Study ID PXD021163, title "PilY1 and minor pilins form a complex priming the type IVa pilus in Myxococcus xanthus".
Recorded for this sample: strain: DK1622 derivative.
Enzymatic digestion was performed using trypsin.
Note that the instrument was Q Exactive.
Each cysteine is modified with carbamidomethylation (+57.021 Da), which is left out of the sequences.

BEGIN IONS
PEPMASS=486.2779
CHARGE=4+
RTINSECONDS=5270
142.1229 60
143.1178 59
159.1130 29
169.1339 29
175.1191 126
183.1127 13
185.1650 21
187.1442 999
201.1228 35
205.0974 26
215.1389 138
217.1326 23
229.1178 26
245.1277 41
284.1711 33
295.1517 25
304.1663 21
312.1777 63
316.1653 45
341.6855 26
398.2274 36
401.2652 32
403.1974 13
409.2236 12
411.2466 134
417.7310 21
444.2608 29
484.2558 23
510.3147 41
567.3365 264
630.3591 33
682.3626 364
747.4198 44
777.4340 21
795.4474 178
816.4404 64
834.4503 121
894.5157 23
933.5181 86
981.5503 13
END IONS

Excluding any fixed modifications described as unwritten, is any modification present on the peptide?
No modification to report.

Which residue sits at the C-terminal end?
Arginine, symbol R.

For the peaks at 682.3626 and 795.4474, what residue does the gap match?
The distance between the peaks is 113.0848, which fits the residue mass of leucine or isoleucine (L/I), 113.0841.

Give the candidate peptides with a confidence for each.
TIFGVKPFASVLDGVVHR
Estimated confidence: 99%

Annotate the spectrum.
y1 +R = 175.1191, y2 +H = 312.1777, y3 +V = 411.2466, y4 +V = 510.3147, y5 +G = 567.3365, y5²⁺ = 284.1711, y6 +D = 682.3626, y6²⁺ = 341.6855, y7 +L = 795.4474, y7²⁺ = 398.2274, y8 +V = 894.5157, y9 +S = 981.5503, b2 +TI = 215.1389, y2-NH3 = 295.1517, y7-H2O = 777.4340, a2 = 187.1442, internal LD-CO = 201.1228, internal FG = 205.0974, internal PF-CO = 217.1326, internal LD = 229.1178, internal PF = 245.1277, internal FGV = 304.1663, internal PFA = 316.1653, internal PFAS = 403.1974, internal KPFA = 444.2608